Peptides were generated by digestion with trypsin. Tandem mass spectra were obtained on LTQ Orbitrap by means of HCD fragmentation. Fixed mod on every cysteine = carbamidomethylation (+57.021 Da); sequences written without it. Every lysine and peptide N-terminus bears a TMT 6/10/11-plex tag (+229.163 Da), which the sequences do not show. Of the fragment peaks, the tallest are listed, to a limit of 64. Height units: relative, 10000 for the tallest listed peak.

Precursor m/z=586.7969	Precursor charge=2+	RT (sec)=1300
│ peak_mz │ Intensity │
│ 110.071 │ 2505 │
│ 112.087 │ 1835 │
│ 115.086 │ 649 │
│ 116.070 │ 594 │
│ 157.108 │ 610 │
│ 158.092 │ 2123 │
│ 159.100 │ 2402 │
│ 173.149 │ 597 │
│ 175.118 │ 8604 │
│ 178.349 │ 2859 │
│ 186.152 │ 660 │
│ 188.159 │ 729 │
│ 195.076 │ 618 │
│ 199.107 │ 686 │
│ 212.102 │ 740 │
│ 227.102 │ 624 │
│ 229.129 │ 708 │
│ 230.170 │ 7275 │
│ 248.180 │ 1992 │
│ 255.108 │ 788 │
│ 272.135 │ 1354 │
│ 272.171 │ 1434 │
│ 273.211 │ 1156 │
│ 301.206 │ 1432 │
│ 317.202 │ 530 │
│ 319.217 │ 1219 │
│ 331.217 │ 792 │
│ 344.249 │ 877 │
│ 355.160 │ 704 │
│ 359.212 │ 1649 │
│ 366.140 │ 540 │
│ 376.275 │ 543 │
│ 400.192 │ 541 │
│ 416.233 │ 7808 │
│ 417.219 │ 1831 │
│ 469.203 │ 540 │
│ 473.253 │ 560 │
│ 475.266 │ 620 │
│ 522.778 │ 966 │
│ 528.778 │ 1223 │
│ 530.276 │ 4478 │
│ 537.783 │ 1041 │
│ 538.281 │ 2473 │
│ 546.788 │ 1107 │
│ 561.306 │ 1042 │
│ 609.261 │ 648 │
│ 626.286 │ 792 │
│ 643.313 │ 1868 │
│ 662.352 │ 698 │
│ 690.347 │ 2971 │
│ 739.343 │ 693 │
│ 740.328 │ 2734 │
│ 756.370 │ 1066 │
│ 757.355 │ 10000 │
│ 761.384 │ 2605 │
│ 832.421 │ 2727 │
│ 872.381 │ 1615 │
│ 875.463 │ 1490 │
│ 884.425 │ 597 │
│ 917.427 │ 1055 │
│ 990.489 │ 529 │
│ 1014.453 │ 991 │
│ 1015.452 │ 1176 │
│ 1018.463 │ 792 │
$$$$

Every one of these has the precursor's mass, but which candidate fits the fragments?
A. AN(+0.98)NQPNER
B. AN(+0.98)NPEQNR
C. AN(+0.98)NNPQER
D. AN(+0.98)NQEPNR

AN(+0.98)NPEQNR, labeled B.

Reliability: 0.99
Explained peaks:
- immonium R-NH3, 112.087
- y1-H2O, 157.108
- y1-NH3, 158.092
- y1, 175.118
- internal PE-CO, 199.107
- internal NP, 212.102
- internal PE, 227.102
- intact tag, 230.170
- y2-NH3, 272.135
- a1, 273.211
- b1, 301.206
- internal PEQ, 355.160
- y3-NH3, 400.192
- b2, 416.233
- y3, 417.219
- internal NPEQ, 469.203
- b3, 530.276
- y5-NH3, 626.286
- y5, 643.313
- b5-NH3, 739.343
- y6-NH3, 740.328
- b5, 756.370
- y6, 757.355
- y7, 872.381
- b6, 884.425